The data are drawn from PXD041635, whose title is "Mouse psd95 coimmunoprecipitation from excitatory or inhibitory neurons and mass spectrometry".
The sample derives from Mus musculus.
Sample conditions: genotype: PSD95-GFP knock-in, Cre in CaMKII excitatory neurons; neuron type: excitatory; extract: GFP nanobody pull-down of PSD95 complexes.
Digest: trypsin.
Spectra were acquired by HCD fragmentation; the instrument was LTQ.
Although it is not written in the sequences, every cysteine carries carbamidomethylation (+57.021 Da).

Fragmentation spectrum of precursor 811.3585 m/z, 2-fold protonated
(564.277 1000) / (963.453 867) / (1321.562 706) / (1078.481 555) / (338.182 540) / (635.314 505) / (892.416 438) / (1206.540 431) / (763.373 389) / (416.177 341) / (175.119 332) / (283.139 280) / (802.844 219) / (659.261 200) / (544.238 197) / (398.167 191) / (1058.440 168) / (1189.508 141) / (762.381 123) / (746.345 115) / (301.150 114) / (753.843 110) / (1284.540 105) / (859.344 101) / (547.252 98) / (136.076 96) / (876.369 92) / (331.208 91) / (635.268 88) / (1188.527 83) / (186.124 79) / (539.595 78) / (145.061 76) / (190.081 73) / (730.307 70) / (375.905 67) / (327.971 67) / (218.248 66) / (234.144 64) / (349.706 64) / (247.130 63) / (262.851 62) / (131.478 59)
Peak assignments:
y1 +R 175.119
y2 +Y 338.182
y4 +PE 564.277
y5 +A 635.314
y6 +Q 763.373
y7 +E 892.416
y8 +A 963.453
y9 +D 1078.481
y10 +Q 1206.540
y11 +D 1321.562
y13^2 +GK 753.843
b3 +N[+0.9840]GK 301.150
b4 +D 416.177
b5 +Q 544.238
b6 +D 659.261
b7 +A 730.307
b8 +E 859.344
b10 +QA 1058.440
b12 +PE 1284.540
y4-NH3 547.252
y6-NH3 746.345
y10-H2O 1188.527
y10-NH3 1189.508
b3-H2O 283.139
b4-H2O 398.167
a2 145.061
prec-NH3^2 802.844
int. GK 186.124
imm(Y) 136.076
Sequences that fit:
  N[+0.9840]GKDQDAEQAPEYR [very strong, 99%]
Molecular formula: C66H100N20O28
Calculated mass: 1620.7016 Da
Mass error: +0.5 ppm
Cleavages seen: 11 of 13
Taxon: Mus musculus
Measured neutral mass: 1620.702 Da
Residues whose order the peaks leave open: G2-K3, P11-E12